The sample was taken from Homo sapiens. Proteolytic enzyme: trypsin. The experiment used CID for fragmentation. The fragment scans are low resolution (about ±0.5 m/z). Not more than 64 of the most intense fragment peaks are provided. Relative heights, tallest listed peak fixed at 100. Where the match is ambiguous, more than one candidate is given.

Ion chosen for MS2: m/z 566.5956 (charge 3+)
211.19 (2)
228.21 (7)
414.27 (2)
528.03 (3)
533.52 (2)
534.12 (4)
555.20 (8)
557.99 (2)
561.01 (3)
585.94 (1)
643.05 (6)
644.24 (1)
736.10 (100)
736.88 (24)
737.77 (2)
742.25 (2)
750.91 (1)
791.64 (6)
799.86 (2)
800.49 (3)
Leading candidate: VQWNDLDYMDSRR (99%)
Error: +1.3 ppm | Backbone bonds with an ion: 2 of 12 | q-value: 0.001 | Source protein: Lysosomal alpha-glucosidase (GAA, P10253) | Residues: 400-412 | Cleavage: one end was not made by the enzyme
Annotated peaks: 211.19 is b2-NH3+, 228.21 is b2+, 643.05 is y10++, 736.10 is y11++